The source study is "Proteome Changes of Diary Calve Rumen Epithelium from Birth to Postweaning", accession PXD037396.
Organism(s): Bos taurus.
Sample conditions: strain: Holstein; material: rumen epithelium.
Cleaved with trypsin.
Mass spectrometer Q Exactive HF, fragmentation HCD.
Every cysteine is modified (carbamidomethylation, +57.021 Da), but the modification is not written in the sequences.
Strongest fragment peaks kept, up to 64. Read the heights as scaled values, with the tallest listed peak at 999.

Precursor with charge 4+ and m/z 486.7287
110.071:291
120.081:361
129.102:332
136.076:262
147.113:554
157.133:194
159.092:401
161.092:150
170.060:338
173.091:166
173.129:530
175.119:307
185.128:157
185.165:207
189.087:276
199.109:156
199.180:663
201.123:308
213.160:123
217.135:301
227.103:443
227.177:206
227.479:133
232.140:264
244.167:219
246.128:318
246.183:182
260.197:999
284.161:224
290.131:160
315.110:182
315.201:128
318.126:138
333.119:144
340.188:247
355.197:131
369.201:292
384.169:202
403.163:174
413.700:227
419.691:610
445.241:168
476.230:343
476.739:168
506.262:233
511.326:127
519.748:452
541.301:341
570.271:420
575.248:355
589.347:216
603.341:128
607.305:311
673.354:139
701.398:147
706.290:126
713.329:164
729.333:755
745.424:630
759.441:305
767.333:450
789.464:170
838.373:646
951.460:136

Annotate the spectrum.
y1 at 175.119; y2 at 232.140; y3 at 369.201; y4 at 506.262; y5 at 607.305; y6 at 767.333; y6²⁺ at 384.169; y7 at 838.373; y7²⁺ at 419.691; y8 at 951.460; y8²⁺ at 476.230; y9²⁺ at 519.748; y10²⁺ at 570.271; b2 at 173.091; b3 at 333.119; b5 at 575.248; b6 at 706.290; b3-H2O at 315.110; CIE internal at 403.163; imm(H) at 110.071

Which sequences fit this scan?
ATCIEMVTSLACTHHGR
Confidence in the match: secure, 99%
Alternative assignments: none found

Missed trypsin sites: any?
Missed sites: 0.